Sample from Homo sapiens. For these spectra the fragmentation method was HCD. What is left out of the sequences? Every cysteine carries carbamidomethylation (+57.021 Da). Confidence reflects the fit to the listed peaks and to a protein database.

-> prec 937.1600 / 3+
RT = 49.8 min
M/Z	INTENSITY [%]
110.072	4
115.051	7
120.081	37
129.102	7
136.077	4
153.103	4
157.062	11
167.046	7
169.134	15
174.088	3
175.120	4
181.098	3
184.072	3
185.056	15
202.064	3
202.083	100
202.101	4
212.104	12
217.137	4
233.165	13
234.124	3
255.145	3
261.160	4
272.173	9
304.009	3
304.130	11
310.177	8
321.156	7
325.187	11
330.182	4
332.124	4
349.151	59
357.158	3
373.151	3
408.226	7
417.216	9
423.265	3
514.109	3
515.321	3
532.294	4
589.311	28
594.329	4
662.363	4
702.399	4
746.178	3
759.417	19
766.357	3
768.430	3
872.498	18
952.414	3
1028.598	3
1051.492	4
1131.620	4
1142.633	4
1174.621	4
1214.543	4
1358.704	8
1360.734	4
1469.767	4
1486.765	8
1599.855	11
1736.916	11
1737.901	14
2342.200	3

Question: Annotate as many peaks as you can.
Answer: 175.120 (y1), 272.173 (y2), 532.294 (y4), 589.311 (y5), 702.399 (y6), 759.417 (y7), 872.498 (y8), 1028.598 (y10), 1142.633 (y11), 1358.704 (y13), 1486.765 (y14), 1599.855 (y15), 1736.916 (y16), 1174.621 (y22++), 202.083 (b2), 349.151 (b3), 662.363 (b12++), 255.145 (y2-NH3), 184.072 (b2-H2O), 185.056 (b2-NH3), 332.124 (b3-NH3), 174.088 (a2), 321.156 (a3), 212.104 (internal PN), 233.165 (internal FI-CO), 261.160 (internal FI), 325.187 (internal PNI), 110.072 (imm H), 120.081 (imm F), 136.077 (imm Y)

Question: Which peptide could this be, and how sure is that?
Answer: SNFISPNITVHLQSENGVLGLGPYPR
Estimated confidence: 0.99

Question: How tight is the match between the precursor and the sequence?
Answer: Calc. m/z 937.1592, error +0.8 ppm.